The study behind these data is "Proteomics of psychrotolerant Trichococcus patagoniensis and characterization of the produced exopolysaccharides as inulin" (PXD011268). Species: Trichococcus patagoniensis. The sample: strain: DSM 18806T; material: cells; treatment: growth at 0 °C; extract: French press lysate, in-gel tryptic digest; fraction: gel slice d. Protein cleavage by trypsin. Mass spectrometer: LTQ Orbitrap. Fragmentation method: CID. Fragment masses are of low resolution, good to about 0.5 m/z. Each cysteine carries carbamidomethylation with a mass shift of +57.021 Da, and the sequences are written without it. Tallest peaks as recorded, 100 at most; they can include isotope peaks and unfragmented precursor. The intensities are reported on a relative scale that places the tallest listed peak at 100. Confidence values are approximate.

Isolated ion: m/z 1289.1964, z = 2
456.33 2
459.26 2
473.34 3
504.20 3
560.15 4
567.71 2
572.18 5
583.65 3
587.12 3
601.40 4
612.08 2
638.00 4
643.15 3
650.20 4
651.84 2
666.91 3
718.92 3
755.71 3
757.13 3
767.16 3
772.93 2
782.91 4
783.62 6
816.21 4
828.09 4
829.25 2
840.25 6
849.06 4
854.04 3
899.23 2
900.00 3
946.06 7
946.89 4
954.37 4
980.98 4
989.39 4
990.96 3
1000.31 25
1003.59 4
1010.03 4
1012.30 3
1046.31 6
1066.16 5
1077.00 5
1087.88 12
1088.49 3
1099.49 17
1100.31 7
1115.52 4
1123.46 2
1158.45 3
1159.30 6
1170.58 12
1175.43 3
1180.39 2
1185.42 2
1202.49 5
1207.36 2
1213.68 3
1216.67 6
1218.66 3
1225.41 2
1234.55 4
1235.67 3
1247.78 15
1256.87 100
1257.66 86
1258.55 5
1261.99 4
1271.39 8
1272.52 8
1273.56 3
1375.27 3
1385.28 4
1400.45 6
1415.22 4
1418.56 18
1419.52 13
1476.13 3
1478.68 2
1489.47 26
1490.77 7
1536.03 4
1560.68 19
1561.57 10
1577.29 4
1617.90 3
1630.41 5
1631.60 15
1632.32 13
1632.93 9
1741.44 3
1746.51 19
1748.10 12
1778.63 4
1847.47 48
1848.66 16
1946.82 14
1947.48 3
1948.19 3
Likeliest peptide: M(ox)LADLAVTDAAAFTAVAEQAKAALAK
Certainty: 0.99
Modified residues: oxidation on M1; Molecular formula: C113H189N29O37S; Calculated monoisotopic mass: 2576.3520 Da; Mass error: +10.2 ppm; Share of listed intensity explained: 29%; From protein: Large ribosomal subunit protein bL20 (rplT, A0A2T5IQY7); Observed mass: 2576.378 Da
Fragment assignments:
y(10): 1000.31
y(11): 1099.49
y(12): 1170.58
y(13): 1271.39
y(14): 1418.56
y(15): 1489.47
y(16): 1560.68
y(17): 1631.60
y(18): 1746.51
y(20): 1946.82
b(5): 560.15
b(12): 1159.30
b(15): 1478.68
a(10): 989.39
y(11) isotope: 1100.31
y(13) isotope: 1272.52
y(14) isotope: 1419.52
y(16) isotope: 1561.57